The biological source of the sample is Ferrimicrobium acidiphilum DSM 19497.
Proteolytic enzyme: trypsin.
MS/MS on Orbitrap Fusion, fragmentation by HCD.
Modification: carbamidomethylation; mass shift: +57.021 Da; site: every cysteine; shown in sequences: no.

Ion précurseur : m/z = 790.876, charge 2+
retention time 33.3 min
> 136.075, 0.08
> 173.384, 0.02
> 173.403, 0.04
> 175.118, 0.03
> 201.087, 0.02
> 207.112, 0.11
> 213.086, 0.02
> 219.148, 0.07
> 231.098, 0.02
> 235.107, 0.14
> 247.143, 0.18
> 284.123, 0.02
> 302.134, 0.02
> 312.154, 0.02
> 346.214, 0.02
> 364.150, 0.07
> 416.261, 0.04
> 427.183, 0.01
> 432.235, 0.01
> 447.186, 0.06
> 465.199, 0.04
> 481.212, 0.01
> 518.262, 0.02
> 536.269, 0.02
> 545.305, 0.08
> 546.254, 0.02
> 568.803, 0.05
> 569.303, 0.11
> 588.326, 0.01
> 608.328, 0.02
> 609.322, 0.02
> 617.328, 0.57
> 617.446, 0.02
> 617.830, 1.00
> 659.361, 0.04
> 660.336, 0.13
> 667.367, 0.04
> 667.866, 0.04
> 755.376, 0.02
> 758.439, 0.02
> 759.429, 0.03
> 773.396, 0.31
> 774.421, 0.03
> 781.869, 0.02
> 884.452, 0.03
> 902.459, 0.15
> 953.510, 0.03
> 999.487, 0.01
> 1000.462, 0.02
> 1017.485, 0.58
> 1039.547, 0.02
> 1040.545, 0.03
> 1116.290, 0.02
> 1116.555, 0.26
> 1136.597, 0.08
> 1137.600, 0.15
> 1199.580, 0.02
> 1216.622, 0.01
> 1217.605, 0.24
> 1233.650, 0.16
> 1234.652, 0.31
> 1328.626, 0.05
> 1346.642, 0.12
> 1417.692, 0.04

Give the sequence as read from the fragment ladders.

With a charge of 2+, the precursor at m/z 790.876 amounts to 1579.737 Da as a neutral molecule.

From the C-terminus, the y series, with water plus one proton (19.018) as its origin:
y1 175.118: +156.100 = R
y3 416.261: +241.143 = a gap that fits L/I + Q (order open)
y4 545.305: +129.044 = E
y5 660.336: +115.031 = D
y7 902.459: +242.123 = a gap that fits E + L/I, or K + N (order open)
y8 1017.485: +115.026 = D
y9 1116.555: +99.070 = V
y10 1217.605: +101.050 = T
y11 1346.642: +129.037 = E
y12 1417.692: +71.050 = A
From the final y ion to the whole peptide (MH+): 163.05 = Y

b ions: N-terminus first, starting mass one proton (1.007):
b2 235.107: +234.100 = a gap that fits A + Y, or F + S, or H + P (order open)
b3 364.150: +129.043 = E
b4 465.199: +101.049 = T

Combined: YAETVD<242.123>DE<241.143>R. These steps give only the mass of each gap.

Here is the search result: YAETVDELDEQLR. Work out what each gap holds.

- EL: calculated 242.127, observed 242.123
- QL: calculated 241.143, observed 241.143
Total: 1579.737 Da calculated, 1579.737 Da from the precursor.

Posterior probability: 0.99
Fragment ions: 136.075 = immonium Y, 175.118 = y1, 207.112 = a2, 235.107 = b2, 284.123 = int(AET-H2O), 302.134 = int(AET), 364.150 = b3, 416.261 = y3, 447.186 = b4-H2O, 465.199 = b4, 545.305 = y4, 546.254 = b5-H2O, 660.336 = y5, 781.869 = precursor-H2O²⁺, 884.452 = y7-H2O, 902.459 = y7, 999.487 = y8-H2O, 1000.462 = y8-NH3, 1017.485 = y8, 1116.555 = y9, 1199.580 = y10-H2O, 1217.605 = y10, 1328.626 = y11-H2O, 1346.642 = y11, 1417.692 = y12